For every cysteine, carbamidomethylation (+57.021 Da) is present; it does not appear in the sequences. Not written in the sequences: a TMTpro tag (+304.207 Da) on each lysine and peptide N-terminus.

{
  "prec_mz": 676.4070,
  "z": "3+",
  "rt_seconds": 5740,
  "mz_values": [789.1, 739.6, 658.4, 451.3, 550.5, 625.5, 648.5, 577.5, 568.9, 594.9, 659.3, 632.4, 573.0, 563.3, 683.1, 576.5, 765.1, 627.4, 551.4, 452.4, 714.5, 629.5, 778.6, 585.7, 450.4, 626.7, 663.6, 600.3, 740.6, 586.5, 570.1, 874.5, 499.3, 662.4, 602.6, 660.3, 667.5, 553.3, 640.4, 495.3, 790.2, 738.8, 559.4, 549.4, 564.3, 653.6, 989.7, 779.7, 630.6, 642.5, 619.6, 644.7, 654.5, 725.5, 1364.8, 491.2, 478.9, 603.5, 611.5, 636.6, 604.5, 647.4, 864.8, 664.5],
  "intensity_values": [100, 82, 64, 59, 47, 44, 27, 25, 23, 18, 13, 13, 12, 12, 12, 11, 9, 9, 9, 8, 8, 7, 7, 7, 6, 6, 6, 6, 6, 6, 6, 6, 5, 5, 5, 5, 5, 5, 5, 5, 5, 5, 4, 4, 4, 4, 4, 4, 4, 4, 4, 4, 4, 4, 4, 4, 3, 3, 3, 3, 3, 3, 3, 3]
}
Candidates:
1. NQLTIDFIDIVK (0.99)
Modified residues: only the fixed ones
Monoisotopic mass: 2026.1960 Da
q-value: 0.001
Measured neutral mass: 2026.199 Da
What each peak is:
789.1  b11^2
739.6  b10^2
451.3  y1
550.5  y2
625.5  b8^2
577.5  y7^2
632.4  a3
683.1  b9^2
551.4  y2 M+1
452.4  y1 M+1
778.6  y4
663.6  y3
874.5  b5
495.3  b6^2
989.7  b6
779.7  y4 M+1
642.5  b3-18
1364.8  b9
664.5  y3 M+1

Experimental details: The sample was obtained from Homo sapiens. Sample details: material: retina (macular punch inferior to fovea); mixed in multiplex: post-mortem interval 12 h and 18 h, 7 donors; fraction: high pH fraction 30% acetonitrile. For digestion, trypsin was used. Fragmentation: CID; instrument: Orbitrap Eclipse. Fragments were measured at unit resolution, so match them within 0.5 m/z.